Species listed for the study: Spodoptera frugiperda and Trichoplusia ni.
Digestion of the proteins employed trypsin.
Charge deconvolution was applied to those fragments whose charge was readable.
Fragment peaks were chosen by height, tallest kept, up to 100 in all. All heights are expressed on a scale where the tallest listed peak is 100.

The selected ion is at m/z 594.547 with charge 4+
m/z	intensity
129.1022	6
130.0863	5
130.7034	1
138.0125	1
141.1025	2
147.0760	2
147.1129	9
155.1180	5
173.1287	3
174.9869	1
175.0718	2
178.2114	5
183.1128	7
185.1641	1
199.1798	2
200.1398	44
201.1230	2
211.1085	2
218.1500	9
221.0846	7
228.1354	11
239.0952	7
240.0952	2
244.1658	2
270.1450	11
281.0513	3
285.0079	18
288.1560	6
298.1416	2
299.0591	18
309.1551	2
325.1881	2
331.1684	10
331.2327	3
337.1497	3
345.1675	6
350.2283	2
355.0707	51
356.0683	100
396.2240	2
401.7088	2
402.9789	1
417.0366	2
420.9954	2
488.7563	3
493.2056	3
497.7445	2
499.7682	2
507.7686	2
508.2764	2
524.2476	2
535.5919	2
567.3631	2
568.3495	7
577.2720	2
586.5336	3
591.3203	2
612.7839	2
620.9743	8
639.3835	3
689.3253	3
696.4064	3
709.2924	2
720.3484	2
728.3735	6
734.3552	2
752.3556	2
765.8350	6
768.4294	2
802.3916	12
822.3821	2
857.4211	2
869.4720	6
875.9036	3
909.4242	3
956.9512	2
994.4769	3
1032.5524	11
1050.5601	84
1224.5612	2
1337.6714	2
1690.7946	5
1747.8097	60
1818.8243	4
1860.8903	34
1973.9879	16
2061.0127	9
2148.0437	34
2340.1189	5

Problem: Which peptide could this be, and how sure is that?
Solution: NLSSLLGSHEITEHEHMEIAK, probability 0.99

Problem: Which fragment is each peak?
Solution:
1747.8097 y(15)+
200.1398 a(2)+
2148.0437 y(19)+
1860.8903 y(16)+
1973.9879 y(17)+
802.3916 y(13)++
228.1354 b(2)+
270.1450 internal LSS-H2O
218.1500 y(2)+
2061.0127 y(18)+
147.1129 y(1)+
620.9743 y(16)+++
288.1560 internal LSS
728.3735 y(6)+
129.1022 y(1)-H2O+
1690.7946 y(14)+
130.0863 y(1)-NH3+
331.2327 y(3)+
994.4769 y(8)+
612.7839 y(10)++
1337.6714 y(11)+
1224.5612 y(10)+
591.3203 y(5)+
857.4211 y(7)+
497.7445 y(8)++
211.1085 b(2)-NH3+
298.1416 b(3)-NH3+
201.1230 y(2)-NH3+